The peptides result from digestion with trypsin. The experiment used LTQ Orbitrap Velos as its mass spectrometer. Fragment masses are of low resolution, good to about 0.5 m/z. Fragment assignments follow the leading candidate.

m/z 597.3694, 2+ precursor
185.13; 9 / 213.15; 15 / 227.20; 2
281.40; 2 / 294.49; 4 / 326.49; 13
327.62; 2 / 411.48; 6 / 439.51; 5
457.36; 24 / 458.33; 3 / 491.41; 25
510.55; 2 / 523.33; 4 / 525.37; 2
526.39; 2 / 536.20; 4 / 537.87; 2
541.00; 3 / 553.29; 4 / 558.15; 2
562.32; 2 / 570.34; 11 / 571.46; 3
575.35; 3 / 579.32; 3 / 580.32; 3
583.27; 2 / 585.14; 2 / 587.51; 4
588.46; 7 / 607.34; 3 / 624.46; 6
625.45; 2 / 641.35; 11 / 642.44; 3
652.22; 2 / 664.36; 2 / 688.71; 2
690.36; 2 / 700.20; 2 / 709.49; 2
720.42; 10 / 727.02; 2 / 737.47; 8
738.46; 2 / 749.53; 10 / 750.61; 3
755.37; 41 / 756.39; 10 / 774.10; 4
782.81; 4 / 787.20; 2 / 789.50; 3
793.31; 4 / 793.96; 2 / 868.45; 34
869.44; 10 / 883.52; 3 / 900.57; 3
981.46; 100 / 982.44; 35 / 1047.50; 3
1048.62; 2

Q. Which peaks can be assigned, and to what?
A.
m/z 457.36: y3
m/z 570.34: y4
m/z 641.35: y5
m/z 755.37: y6
m/z 868.45: y7
m/z 981.46: y8
m/z 491.41: y8^2
m/z 541.00: y9^2
m/z 213.15: b2
m/z 326.49: b3
m/z 439.51: b4
m/z 737.47: b7
m/z 900.57: b8
m/z 1047.50: b9
m/z 536.20: b5-NH3
m/z 607.34: b6-NH3
m/z 720.42: b7-NH3
m/z 883.52: b8-NH3
m/z 185.13: a2
m/z 525.37: a5
m/z 709.49: a7
m/z 588.46: p-H2O^2
m/z 458.33: y3 isotope
m/z 571.46: y4 isotope
m/z 642.44: y5 isotope
m/z 756.39: y6 isotope
m/z 869.44: y7 isotope
m/z 982.44: y8 isotope
m/z 1048.62: b9 isotope

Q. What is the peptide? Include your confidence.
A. LVLLNAIYFK
How sure: near certain

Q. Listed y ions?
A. y3, y4, y5, y6, y7, y8 and y9.

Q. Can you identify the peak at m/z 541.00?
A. The ion observed at m/z 541.00 is y9^2. It represents the last 9 residues (VLLNAIYFK), charge 2+.

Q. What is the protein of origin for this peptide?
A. Serpin domain-containing protein (BEMITA_LOCUS14347, A0A9P0APG2), residues 188 to 197 (shared; other genes: 1).

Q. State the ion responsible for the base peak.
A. You are looking at y8 at m/z 981.46, which corresponds to the last 8 residues (LLNAIYFK), charge 1+.